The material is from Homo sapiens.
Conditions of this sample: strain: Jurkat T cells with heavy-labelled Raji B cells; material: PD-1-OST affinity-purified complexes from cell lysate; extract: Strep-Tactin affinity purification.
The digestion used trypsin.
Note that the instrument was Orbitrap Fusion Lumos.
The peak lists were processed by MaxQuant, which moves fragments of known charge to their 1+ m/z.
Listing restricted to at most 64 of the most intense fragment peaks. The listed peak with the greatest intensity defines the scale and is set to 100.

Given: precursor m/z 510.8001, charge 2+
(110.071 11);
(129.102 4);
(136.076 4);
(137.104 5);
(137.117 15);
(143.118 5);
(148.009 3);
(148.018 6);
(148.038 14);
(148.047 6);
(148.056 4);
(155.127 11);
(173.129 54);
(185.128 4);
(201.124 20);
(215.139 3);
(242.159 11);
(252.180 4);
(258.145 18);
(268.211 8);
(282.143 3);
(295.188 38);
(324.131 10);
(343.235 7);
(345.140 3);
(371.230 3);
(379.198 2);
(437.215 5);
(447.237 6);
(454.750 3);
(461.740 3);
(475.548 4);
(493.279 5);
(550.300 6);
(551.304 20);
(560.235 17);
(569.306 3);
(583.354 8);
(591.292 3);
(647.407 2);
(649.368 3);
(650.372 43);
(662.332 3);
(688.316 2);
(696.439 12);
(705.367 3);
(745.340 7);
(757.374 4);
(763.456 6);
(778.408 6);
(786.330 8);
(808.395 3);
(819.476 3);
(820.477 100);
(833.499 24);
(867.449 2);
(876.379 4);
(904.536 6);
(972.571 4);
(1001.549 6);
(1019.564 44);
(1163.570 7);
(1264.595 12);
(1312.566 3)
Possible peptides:
1. TVGIVGNQPK(+8.01), 0.99
Modifications: a heavy SILAC label on K10; Error: +0.2 ppm; Share of listed intensity explained: 44%; Backbone bonds with an ion: 6 of 9; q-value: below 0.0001; Organism: Homo sapiens; Measured neutral mass: 1019.586 Da
Fragment ions: y8 = 820.477, a2 = 173.129, y6 = 650.372, b2 = 201.124, y5 = 551.304, b3 = 258.145, y1-H2O = 137.117, y1 = 155.127, a4 = 343.235, y7 = 763.456, y2 = 252.180, b4 = 371.230